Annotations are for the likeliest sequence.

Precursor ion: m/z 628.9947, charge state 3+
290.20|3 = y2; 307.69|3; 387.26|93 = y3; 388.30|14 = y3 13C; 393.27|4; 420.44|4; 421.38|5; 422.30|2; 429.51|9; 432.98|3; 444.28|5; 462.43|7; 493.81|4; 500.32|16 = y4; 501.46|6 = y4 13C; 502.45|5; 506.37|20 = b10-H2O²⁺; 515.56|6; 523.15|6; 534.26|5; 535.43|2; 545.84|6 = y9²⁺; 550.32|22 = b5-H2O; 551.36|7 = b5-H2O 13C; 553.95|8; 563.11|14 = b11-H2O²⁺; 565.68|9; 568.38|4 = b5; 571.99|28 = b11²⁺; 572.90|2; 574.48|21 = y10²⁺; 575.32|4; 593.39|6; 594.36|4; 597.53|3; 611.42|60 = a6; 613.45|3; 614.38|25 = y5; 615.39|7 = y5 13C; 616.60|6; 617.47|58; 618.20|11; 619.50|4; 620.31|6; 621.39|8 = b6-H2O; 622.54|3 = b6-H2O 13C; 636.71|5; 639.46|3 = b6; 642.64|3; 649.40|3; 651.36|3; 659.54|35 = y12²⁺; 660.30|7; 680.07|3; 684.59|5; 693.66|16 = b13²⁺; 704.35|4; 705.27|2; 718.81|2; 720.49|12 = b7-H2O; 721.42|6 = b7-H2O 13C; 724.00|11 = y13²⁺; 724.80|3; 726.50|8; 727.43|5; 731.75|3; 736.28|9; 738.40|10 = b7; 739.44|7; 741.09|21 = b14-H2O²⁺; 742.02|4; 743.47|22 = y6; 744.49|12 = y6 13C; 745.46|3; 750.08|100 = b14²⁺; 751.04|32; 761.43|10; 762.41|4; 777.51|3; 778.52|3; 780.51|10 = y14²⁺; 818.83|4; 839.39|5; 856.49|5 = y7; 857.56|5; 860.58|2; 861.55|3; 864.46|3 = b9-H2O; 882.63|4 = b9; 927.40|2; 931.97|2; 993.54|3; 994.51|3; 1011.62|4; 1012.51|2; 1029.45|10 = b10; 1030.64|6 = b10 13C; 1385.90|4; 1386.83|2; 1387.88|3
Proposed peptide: EPVLEAVGSFLENLPDR
Conf.: 99%
Competing matches: none
Mods: none; Formula: C84H133N21O28; Theoretical neutral mass: 1883.9629 Da; Precursor mass error: -0.3 ppm; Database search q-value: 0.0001; Measured neutral mass: 1883.962 Da

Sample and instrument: The biological source of the sample is Eubacterium limosum. Experimental condition: strain: ATCC 8486; genome: CP019962.1; material: cells; treatment: gamma-butyrobetaine as growth substrate; dose: 50 mM; medium: defined anaerobic low salt medium. enzyme=trypsin. The instrument used was Orbitrap Fusion. Fragments were measured at unit resolution, so match them within 0.5 m/z.